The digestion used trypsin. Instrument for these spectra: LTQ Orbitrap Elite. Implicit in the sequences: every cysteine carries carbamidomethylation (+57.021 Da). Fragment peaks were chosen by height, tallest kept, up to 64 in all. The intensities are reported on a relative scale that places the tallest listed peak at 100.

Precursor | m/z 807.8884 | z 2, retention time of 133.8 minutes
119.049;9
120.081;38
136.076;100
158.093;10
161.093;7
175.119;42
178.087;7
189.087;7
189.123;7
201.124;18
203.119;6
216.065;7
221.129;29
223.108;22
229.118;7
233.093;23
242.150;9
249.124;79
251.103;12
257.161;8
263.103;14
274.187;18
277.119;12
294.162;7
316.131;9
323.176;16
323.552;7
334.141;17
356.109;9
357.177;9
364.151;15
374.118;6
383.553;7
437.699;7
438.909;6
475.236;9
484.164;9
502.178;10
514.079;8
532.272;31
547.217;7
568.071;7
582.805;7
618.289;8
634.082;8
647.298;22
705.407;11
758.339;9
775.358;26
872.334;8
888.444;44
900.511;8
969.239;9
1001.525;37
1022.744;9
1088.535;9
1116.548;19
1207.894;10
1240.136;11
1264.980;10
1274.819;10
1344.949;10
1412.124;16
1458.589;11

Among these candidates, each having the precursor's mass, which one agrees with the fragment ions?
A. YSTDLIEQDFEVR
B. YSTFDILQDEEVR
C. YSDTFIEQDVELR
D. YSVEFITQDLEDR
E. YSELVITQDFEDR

B, that is, YSTFDILQDEEVR. b and y ion matches: 3 for A, 9 for B, 4 for C, 5 for D and 2 for E.

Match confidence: 99%
Peaks accounted for: 136.076 (immonium Y) | 249.124 (TF internal) | 888.444 (y7) | 175.119 (y1) | 120.081 (immonium F) | 1001.525 (y8) | 532.272 (y4) | 221.129 (TF-CO internal) | 775.358 (y6) | 233.093 (b2-H2O) | 647.298 (y5) | 223.108 (a2) | 1116.548 (y9) | 201.124 (DI-CO internal) | 274.187 (y2) | 334.141 (b3-H2O) | 364.151 (TFD internal) | 263.103 (FD internal) | 251.103 (b2) | 158.093 (y1-NH3) | 502.178 (QDEE internal) | 357.177 (LQD internal) | 356.109 (DEE-H2O internal) | 242.150 (LQ internal) | 257.161 (y2-NH3) | 229.118 (DI internal) | 161.093 (ST-CO internal) | 189.087 (ST internal) | 374.118 (DEE internal)